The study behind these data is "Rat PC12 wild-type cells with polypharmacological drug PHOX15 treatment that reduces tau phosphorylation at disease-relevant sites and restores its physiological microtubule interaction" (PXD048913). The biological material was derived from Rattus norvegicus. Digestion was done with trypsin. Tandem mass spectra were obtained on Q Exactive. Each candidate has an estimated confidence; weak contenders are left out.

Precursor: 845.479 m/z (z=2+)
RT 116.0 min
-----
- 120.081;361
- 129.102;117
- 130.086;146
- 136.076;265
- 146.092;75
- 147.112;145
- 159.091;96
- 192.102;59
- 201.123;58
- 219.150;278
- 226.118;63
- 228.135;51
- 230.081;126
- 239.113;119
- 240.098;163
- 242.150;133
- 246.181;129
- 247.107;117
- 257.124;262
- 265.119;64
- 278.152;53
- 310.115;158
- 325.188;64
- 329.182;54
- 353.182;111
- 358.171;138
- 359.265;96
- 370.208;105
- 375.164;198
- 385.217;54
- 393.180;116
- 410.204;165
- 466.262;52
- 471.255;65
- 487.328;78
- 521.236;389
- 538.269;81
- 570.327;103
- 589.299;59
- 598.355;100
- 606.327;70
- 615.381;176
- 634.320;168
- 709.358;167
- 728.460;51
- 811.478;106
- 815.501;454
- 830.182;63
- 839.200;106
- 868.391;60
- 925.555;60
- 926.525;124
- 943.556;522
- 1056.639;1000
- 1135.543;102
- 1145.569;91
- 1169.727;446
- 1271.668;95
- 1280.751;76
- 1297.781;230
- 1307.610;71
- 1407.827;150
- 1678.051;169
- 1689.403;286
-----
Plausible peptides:
1. YTQQIIQSIQQLVK	99%
Explained intensity: 64% | Bond coverage: 12 of 13 | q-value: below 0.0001 | Protein match: Polyribonucleotide nucleotidyltransferase 1, mitochondrial (Pnpt1, G3V6G7) | Residues: 251-264 | Species: Rattus norvegicus | Stretches of unproven order: Y1-T2
Assigned peaks: 129.102 y1-H2O; 130.086 y1-NH3; 136.076 imm. Y; 147.112 y1; 201.123 internal SI; 242.150 internal QI; 246.181 y2; 247.107 b2-H2O; 257.124 internal QQ; 265.119 b2; 329.182 internal IQS; 358.171 internal TQQ; 359.265 y3; 370.208 internal QQI; 375.164 b3-H2O; 393.180 b3; 471.255 internal TQQI; 487.328 y4; 521.236 b4; 598.355 y5-NH3; 606.327 a5; 615.381 y5; 634.320 b5; 728.460 y6; 815.501 y7; 925.555 y8-H2O; 926.525 y8-NH3; 943.556 y8; 1056.639 y9; 1169.727 y10; 1280.751 y11-NH3; 1297.781 y11; 1407.827 y12-H2O